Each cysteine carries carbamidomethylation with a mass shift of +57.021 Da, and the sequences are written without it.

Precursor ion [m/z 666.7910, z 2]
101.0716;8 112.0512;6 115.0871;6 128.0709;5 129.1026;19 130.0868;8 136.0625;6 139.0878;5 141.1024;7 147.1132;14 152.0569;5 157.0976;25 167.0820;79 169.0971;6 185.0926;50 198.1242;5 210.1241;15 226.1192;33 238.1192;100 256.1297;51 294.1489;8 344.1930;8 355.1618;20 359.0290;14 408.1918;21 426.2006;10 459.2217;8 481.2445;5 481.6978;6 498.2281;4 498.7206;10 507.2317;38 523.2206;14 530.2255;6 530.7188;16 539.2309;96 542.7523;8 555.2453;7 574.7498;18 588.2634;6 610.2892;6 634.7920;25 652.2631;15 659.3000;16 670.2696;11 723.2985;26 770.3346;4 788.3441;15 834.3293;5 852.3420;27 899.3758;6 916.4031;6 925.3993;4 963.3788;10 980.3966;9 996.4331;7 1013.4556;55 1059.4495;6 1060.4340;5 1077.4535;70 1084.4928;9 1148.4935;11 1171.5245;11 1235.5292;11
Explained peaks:
m/z 101.0716: Q immonium
m/z 129.1026: y1-H2O
m/z 130.0868: y1-NH3
m/z 141.1024: int(AP-CO)
m/z 147.1132: y1
m/z 157.0976: a2
m/z 167.0820: b2-H2O
m/z 169.0971: int(AP)
m/z 185.0926: b2
m/z 198.1242: int(PQ-CO)
m/z 226.1192: int(PQ)
m/z 238.1192: b3-H2O
m/z 256.1297: b3
m/z 294.1489: y2
m/z 344.1930: y3-CH4SO
m/z 355.1618: int(PQE)
m/z 408.1918: y3
m/z 426.2006: int(APQE)
m/z 459.2217: y4-CH4SO
m/z 481.2445: b5
m/z 481.6978: y8-H2O^2
m/z 507.2317: y9-CH4SO^2
m/z 523.2206: y4
m/z 530.2255: y9-H2O^2
m/z 530.7188: y9-NH3^2
m/z 539.2309: y9^2
m/z 542.7523: y10-CH4SO^2
m/z 555.2453: int(PQEAE)
m/z 574.7498: y10^2
m/z 588.2634: y5-CH4SO
m/z 610.2892: b6
m/z 634.7920: precursor-CH4SO^2
m/z 652.2631: y5
m/z 659.3000: y6-CH4SO
m/z 670.2696: int(PQEAED)
m/z 723.2985: y6
m/z 788.3441: y7-CH4SO
m/z 834.3293: y7-H2O
m/z 852.3420: y7
m/z 916.4031: y8-CH4SO
m/z 925.3993: b9
m/z 963.3788: y8-NH3
m/z 980.3966: y8
m/z 1013.4556: y9-CH4SO
m/z 1059.4495: y9-H2O
m/z 1060.4340: y9-NH3
m/z 1077.4535: y9
m/z 1084.4928: y10-CH4SO
m/z 1148.4935: y10
m/z 1171.5245: y11-CH4SO
m/z 1235.5292: y11
Assignment: PSAPQEAEDNM(ox)K - 0.99
Mods: oxidation on M11; Theoretical neutral mass: 1331.5663 Da; Error: +0.8 ppm; Source protein: LEM domain-containing protein 2 (LEMD2, Q8NC56); Residues whose order the peaks leave open: none

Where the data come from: The sample is from Homo sapiens. The study maps proteins released by human myeloid cells undergoing TNF-induced apoptosis or necroptosis using label-free proteomics in time-course experiments. These runs are total proteomes of cells treated with vehicle, a caspase inhibitor, or TNF plus a SMAC mimetic for 1 to 7 hours. Experimental condition: time: 7 h; method: label-free. Cleavage enzyme: trypsin. The method of fragmentation was HCD.